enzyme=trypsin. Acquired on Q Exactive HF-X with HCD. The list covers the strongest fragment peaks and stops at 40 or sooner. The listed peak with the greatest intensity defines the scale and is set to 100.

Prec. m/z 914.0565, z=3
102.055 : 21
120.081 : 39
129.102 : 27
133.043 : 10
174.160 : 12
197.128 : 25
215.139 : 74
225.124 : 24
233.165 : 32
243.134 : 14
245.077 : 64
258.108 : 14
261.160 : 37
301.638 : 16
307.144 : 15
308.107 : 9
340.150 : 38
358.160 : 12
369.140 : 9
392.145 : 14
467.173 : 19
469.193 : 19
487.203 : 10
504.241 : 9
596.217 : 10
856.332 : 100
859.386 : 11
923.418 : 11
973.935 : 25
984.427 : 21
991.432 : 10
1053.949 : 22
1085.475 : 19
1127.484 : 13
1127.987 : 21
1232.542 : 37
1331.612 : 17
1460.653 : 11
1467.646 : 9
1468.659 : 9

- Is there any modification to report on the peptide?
  Yes, the peptide is modified: carbamidomethylation on C6, carbamidomethylation on C19 and carbamidomethylation on C20.

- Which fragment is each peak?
    102.055 a1
  120.081 immonium F
  129.102 y1-H2O
  133.043 immonium C(cam)
  215.139 a2
  225.124 b2-H2O
  243.134 b2
  245.077 int. DE
  258.108 int. QE
  307.144 y2
  308.107 int. FC[Carbamidomethyl]
  340.150 b3-H2O
  358.160 b3
  392.145 int. DEF
  467.173 y3
  469.193 b4-H2O
  487.203 b4
  504.241 int. QEVF
  596.217 y4
  856.332 y6
  859.386 y13²⁺
  923.418 y14²⁺
  973.935 y15²⁺
  984.427 y7
  1053.949 y16²⁺
  1085.475 y8
  1127.484 y17²⁺
  1127.987 y17²⁺ isotope
  1232.542 y9
  1331.612 y10
  1460.653 y11

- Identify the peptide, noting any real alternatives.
  ELDEFC[Carbamidomethyl]TQEQEVFTKPYEC[Carbamidomethyl]C[Carbamidomethyl]K, very high

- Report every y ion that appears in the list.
  y2, y3, y4, y6, y7, y8, y9, y10, y11, y13, y14, y15, y16 and y17.

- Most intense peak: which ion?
  Peak at m/z 856.332, assigned y6: the last 6 residues (PYECCK), charge 1+.